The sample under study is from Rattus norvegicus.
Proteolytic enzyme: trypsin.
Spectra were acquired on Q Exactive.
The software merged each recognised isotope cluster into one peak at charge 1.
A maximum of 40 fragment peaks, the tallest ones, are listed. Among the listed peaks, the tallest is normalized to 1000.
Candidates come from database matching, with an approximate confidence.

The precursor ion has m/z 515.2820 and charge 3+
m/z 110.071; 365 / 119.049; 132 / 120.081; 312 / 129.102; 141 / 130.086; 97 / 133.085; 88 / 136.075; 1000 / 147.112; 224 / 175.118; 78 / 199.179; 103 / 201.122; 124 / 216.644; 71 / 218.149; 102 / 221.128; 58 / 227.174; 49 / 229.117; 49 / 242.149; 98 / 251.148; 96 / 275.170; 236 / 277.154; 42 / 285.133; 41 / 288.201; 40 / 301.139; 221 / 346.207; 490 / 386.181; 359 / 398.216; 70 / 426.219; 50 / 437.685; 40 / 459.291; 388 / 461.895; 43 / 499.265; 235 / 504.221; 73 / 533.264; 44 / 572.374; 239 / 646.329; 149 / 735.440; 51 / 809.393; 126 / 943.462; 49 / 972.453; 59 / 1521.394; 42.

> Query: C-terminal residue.
Lysine (K)

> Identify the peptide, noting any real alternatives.
  TFHIFYYLIAGAK, secure

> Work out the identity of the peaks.
mz,ion
136.075,immonium Y
346.207,y4
459.291,y5
110.071,immonium H
386.181,b3
120.081,immonium F
572.374,y6
275.170,y3
499.265,b4
147.112,y1
646.329,b5
129.102,y1-H2O
809.393,b6
201.122,y2-NH3
199.179,internal LI-CO
218.149,y2
242.149,internal IAG
130.086,y1-NH3
251.148,internal HI
398.216,internal FHI
972.453,b7
221.128,a2
735.440,y7
227.174,internal LI
277.154,internal YL
285.133,internal FH

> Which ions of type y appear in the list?
y1, y2, y3, y4, y5, y6 and y7.